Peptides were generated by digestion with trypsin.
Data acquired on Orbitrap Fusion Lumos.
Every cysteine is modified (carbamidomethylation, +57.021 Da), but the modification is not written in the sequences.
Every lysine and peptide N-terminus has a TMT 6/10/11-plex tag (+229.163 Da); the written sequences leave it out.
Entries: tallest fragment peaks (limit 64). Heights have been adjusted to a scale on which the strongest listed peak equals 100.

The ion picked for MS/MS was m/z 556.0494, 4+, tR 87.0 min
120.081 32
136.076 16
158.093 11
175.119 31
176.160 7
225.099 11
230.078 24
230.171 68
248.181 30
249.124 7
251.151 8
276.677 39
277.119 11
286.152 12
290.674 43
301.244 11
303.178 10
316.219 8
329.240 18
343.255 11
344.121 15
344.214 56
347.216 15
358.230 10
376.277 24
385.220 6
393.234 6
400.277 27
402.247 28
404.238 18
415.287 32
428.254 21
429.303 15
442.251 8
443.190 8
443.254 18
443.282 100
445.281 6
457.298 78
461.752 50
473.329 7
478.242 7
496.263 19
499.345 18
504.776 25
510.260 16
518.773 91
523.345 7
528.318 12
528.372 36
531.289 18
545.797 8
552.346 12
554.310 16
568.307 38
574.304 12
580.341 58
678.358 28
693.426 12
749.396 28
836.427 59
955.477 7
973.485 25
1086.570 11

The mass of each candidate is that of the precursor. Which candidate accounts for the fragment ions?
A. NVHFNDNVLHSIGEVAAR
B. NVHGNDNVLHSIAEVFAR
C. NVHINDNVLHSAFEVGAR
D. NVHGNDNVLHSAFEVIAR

Best fit: C

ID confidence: 99%
Marked peaks: 120.081 -> imm. F | 158.093 -> y1-NH3 | 175.119 -> y1 | 225.099 -> int(HS) | 230.078 -> int(ND) | 230.171 -> whole tag | 249.124 -> int(FE-CO) | 251.151 -> int(HI) | 277.119 -> int(FE) | 286.152 -> y3-NH3 | 290.674 -> b3^2+ | 303.178 -> y3 | 316.219 -> a1 | 344.121 -> int(NDN) | 344.214 -> b1 | 347.216 -> b4^2+ | 385.220 -> y4-NH3 | 402.247 -> y4 | 404.238 -> b5^2+ | 415.287 -> a2 | 443.190 -> int(NDNV) | 443.282 -> b2 | 461.752 -> b6^2+ | 478.242 -> y9-H2O^2+ | 510.260 -> y14^3+ | 518.773 -> b7^2+ | 531.289 -> y5 | 552.346 -> a3 | 568.307 -> b8^2+ | 580.341 -> b3 | 678.358 -> y6 | 693.426 -> b4 | 749.396 -> y7 | 836.427 -> y8 | 955.477 -> y9-H2O | 973.485 -> y9 | 1086.570 -> y10